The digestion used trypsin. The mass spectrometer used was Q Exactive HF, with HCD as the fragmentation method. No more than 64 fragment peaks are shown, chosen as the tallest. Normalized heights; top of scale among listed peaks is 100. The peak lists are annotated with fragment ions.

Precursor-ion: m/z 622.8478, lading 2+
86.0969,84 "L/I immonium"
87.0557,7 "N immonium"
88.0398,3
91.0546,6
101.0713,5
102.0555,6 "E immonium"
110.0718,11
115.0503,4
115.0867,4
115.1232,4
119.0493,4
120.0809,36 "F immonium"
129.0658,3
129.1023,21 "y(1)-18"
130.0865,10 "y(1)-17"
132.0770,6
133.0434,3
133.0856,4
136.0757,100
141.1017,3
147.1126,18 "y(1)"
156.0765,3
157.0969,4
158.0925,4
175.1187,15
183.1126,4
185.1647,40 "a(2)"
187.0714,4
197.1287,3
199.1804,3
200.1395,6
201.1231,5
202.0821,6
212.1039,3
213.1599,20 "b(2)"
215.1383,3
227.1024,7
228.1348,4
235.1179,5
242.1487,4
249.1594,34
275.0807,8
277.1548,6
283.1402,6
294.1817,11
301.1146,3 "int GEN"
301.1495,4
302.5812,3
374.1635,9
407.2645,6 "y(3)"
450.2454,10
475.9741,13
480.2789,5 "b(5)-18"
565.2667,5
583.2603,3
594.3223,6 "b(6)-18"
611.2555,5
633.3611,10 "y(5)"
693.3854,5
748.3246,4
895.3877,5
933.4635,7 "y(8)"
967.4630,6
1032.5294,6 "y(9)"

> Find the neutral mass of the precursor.
The neutral mass is 1243.681 Da, from (m/z − 1.00728) × 2.

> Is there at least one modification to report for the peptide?
None to report.

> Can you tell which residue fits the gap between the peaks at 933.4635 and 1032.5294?
They sit 99.0659 apart, and that matches valine (V) (residue mass 99.0684).

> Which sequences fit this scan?
1. LVVGENPEFIK - 0.98